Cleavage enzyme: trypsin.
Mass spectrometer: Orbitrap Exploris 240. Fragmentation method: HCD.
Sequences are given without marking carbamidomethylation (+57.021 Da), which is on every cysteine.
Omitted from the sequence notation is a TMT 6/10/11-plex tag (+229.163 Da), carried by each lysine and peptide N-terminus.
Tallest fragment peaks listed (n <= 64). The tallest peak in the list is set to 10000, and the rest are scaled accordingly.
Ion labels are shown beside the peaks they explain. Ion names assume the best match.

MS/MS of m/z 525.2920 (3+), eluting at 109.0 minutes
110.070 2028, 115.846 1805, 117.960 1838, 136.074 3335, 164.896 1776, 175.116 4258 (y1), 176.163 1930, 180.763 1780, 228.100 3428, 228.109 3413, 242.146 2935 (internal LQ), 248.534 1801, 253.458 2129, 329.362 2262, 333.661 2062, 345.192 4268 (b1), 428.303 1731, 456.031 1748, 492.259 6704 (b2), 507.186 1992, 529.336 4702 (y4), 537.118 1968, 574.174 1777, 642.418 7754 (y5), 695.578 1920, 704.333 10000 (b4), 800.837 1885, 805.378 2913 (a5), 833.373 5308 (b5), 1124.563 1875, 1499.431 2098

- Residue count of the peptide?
  Peptide length = 11 residues.

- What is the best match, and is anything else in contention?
  DFPDEVLQLIR
Confidence: 0.99
Next best: none found

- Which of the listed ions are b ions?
  b1, b2, b4 and b5.